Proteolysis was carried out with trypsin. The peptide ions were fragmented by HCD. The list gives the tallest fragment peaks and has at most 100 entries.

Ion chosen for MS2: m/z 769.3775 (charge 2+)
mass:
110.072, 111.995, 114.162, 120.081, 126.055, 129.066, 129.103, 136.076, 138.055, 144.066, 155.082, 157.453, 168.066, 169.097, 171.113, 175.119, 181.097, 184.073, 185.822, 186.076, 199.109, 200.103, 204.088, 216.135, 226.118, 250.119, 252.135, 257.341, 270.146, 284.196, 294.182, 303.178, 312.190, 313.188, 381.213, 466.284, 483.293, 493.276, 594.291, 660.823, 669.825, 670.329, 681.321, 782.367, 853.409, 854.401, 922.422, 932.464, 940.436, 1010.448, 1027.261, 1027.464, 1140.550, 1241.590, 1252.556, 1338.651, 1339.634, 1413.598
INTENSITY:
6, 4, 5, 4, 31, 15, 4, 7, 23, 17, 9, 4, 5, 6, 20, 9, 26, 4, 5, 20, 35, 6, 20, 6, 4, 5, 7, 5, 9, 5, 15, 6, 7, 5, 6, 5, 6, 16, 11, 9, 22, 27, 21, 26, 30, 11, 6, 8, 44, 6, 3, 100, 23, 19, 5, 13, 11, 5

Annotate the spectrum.
129.066 -> b2, 169.097 -> int AP, 171.113 -> int PT-CO, 175.119 -> y1, 181.097 -> int PT-H2O, 199.109 -> int PT, 200.103 -> b3, 252.135 -> int APT-H2O, 270.146 -> int APT, 294.182 -> int PTI-H2O, 312.190 -> int PTI, 493.276 -> b6-H2O, 594.291 -> y6, 660.823 -> y14-H2O++, 669.825 -> y14++, 670.329 -> y14++ M+1, 681.321 -> y7, 782.367 -> y8, 853.409 -> y9, 922.422 -> y10-H2O, 940.436 -> y10, 1010.448 -> y11-NH3, 1027.464 -> y11, 1140.550 -> y12, 1241.590 -> y13, 1338.651 -> y14

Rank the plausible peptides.
GAAPTISSATSSASSSR
Confidence: 99%